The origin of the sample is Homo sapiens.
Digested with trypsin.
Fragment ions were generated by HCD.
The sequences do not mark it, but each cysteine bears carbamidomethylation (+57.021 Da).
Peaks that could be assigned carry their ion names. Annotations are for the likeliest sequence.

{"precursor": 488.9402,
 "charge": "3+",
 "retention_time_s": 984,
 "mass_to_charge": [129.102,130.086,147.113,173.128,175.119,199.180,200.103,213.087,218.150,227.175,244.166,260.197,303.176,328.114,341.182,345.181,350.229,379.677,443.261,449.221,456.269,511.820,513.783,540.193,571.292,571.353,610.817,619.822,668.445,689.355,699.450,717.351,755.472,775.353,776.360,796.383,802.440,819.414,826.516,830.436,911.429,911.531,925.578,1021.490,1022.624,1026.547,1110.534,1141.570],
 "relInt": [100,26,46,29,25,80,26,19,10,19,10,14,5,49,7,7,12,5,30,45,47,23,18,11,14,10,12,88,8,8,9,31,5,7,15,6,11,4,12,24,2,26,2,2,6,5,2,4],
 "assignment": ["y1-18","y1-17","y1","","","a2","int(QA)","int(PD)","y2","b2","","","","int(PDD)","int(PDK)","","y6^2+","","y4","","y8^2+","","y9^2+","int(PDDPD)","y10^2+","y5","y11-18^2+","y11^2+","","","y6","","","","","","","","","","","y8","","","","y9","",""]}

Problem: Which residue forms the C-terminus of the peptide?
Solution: K (lysine).

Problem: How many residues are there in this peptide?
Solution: It contains 13 residues.

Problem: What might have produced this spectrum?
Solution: ILPDDPDKKPQAK [confident, 99%]

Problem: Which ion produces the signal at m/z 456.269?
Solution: The ion y8^2+ accounts for m/z 456.269: the last 8 residues (PDKKPQAK), charge 2+.